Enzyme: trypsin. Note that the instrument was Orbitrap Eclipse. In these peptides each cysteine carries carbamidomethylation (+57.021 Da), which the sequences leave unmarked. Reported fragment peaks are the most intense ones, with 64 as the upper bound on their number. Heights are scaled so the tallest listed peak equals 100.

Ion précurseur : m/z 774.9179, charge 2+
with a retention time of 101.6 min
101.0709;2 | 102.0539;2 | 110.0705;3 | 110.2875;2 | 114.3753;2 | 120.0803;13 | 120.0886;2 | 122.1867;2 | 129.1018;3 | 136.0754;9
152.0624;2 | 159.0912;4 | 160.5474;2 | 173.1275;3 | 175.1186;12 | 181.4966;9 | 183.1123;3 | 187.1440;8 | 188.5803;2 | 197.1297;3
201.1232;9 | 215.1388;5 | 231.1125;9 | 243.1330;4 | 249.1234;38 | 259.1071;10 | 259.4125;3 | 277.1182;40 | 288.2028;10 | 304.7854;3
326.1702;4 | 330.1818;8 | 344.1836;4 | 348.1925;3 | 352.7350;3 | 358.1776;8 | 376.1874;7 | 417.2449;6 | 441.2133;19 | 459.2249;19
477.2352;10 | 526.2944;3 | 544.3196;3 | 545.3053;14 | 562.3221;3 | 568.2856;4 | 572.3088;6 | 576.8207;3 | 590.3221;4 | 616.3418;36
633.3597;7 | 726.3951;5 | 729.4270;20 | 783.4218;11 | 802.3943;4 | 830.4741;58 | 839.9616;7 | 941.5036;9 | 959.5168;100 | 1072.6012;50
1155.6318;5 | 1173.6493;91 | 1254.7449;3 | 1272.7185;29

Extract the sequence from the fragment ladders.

Precursor m/z = 774.9179, charge = 2+, neutral mass = 1547.821 Da.

y series, C-terminal end first, starting from the mass of water plus a proton (19.018):
y1 175.1186: +156.1008 = R
y2 288.2028: +113.0842 = L/I
y3 417.2449: +129.0421 = E
y4 545.3053: +128.0604 = Q
y5 616.3418: +71.0365 = A
y6 729.4270: +113.0852 = L/I
y7 830.4741: +101.0471 = T
y8 959.5168: +129.0427 = E
y9 1072.6012: +113.0844 = L/I
y10 1173.6493: +101.0481 = T
y11 1272.7185: +99.0692 = V
Subtracting the last y ion from MH+: 276.11 = a gap that fits E + F (order open)

b series from the N-terminal end, starting value H+ (1.007):
b2 277.1182: +276.1109 = a gap that fits E + F (order open)
b3 376.1874: +99.0692 = V
b4 477.2352: +101.0478 = T
b5 590.3221: +113.0869 = L/I

Combined: {276.1109}VTLETLAQELR. These steps give only the mass of each gap. Any L could be I.

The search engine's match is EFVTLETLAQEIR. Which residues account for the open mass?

EF accounts for the 276.1109 gap (calc. 276.111).
Calculated mass 1547.820 Da; observed 1547.821 Da.

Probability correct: 99%
Labelled peaks:
imm. Q	101.0709
a1	102.0539
imm. F	120.0803
internal-VT-CO	173.1275
y1	175.1186
internal-VT-H2O	183.1123
internal-TL-CO	187.1440
internal-TL-H2O	197.1297
internal-VT	201.1232
internal-TL	215.1388
internal-LE	243.1330
a2	249.1234
b2-H2O	259.1071
b2	277.1182
y2	288.2028
internal-TLE-H2O	326.1702
internal-TLE	344.1836
a3	348.1925
b3-H2O	358.1776
b3	376.1874
y3	417.2449
b4-H2O	459.2249
b4	477.2352
y4	545.3053
a5	562.3221
b5-H2O	572.3088
b5	590.3221
y5	616.3418
y6	729.4270
b7-H2O	802.3943
y7	830.4741
y8-H2O	941.5036
y8	959.5168
y9	1072.6012
y10-H2O	1155.6318
y10	1173.6493
y11	1272.7185